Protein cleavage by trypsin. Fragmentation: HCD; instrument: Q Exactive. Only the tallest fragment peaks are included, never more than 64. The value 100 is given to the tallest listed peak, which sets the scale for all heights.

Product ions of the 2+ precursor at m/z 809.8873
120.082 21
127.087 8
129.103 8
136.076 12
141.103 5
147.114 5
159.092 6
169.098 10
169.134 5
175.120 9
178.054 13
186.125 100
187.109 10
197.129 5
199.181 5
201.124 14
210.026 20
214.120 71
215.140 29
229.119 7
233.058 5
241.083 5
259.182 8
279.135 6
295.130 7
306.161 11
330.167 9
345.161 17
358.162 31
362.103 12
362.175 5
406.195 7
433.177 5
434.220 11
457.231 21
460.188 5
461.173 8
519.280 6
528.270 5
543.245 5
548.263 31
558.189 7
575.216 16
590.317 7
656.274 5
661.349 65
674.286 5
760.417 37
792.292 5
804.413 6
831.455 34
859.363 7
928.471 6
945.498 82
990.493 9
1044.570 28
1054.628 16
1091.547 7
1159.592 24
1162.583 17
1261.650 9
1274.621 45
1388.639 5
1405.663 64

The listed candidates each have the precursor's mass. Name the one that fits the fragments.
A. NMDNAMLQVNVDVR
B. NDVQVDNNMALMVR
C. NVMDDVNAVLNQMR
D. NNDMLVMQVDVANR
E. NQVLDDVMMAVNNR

Select C (NVMDDVNAVLNQMR).

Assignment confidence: 0.90
Matched peaks: 175.120 [y1] | 186.125 [a2] | 214.120 [b2] | 306.161 [y2] | 345.161 [b3] | 362.103 [internal MDD] | 434.220 [y3] | 460.188 [b4] | 461.173 [internal VMDD] | 548.263 [y4] | 558.189 [b5-NH3] | 575.216 [b5] | 656.274 [b6-H2O] | 661.349 [y5] | 674.286 [b6] | 760.417 [y6] | 831.455 [y7] | 859.363 [b8] | 928.471 [y8-NH3] | 945.498 [y8] | 1044.570 [y9] | 1159.592 [y10] | 1274.621 [y11] | 1388.639 [y12-NH3] | 1405.663 [y12]